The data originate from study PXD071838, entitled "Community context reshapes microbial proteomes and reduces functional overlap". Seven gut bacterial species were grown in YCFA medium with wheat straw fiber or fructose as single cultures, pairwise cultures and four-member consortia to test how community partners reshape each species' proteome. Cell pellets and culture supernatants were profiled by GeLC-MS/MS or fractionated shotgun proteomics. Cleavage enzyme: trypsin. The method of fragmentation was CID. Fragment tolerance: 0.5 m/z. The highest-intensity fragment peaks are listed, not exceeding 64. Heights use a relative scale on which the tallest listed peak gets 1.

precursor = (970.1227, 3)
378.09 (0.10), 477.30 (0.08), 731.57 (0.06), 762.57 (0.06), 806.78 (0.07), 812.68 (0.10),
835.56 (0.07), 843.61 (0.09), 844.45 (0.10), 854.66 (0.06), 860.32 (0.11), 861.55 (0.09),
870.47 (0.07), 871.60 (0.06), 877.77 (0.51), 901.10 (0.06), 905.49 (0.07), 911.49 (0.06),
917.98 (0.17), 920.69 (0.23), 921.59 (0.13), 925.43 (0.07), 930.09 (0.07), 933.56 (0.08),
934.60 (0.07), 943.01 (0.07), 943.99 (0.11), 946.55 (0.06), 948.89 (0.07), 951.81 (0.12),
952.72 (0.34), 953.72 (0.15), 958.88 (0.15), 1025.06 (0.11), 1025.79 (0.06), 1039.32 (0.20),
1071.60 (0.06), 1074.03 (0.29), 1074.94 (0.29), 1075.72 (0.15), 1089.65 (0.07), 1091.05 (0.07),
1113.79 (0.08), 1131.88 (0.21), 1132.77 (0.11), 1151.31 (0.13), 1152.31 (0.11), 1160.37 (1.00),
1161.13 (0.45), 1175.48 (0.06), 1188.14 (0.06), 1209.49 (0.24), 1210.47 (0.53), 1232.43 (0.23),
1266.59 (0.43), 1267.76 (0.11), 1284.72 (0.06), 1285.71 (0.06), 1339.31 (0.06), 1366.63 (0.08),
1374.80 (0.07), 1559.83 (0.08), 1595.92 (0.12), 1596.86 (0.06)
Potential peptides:
1. YDVLVGN[+0.9840]AHVTDKEYEVDENGNPTTK, high
Chemical formula: C125H190N32O48
Theoretical neutral mass: 2907.3410 Da
Intensity explained: 46%
Cleavages seen: 13 of 25
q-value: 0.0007
Protein match: Listeria/Bacterioides repeat-containing protein (SAMN02745229_03511, A0A1M6DFM6)
Protein's organism: Butyrivibrio fibrisolvens
Precursor neutral mass: 2907.346 Da
Order not shown by the fragments: Y1-D2, A8-V10, T11-D12, K13-E14, Y15-E16, V17-D18, N20-N22, P23-K26
Annotated peaks:
b(3): 378.09
y(22)+++: 806.78
y(14)++: 812.68
b(15)-H2O++ or y(23)+++: 844.45
y(8): 860.32
y(24)+++: 877.77
y(16)-H2O++: 911.49
b(16)++: 917.98
y(16)++: 920.69
b(17)-NH3++ or b(17)-H2O++: 958.88
b(18)++: 1025.06
y(19)++: 1074.03
b(19)++: 1089.65
y(20)++: 1131.88
y(21)++: 1160.37
y(22)++: 1209.49
b(22)++: 1232.43
y(23)++: 1266.59
y(12): 1366.63